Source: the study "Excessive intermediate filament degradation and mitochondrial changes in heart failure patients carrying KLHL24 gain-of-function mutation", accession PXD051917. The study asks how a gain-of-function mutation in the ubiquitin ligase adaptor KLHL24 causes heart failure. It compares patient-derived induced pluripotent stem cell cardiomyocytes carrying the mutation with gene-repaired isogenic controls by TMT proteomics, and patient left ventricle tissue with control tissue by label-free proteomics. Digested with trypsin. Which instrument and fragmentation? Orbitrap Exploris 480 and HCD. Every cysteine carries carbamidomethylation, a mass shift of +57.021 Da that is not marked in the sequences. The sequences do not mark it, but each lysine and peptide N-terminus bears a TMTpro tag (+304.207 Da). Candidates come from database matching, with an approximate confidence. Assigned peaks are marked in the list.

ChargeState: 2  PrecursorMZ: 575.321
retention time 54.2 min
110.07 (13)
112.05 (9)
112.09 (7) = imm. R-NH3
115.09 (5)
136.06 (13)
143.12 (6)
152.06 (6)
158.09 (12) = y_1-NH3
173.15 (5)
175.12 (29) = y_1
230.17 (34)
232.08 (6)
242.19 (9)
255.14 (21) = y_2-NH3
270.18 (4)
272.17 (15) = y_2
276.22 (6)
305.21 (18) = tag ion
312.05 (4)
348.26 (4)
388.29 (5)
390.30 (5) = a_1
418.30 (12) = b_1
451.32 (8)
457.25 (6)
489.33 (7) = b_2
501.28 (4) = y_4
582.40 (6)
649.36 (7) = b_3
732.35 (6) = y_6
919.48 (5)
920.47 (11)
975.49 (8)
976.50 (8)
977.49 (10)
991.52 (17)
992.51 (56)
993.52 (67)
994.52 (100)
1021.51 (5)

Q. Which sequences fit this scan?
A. IACTQPR
Confidence in the match: 0.99
Other possibilities: none in contention

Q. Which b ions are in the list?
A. b1, b2 and b3.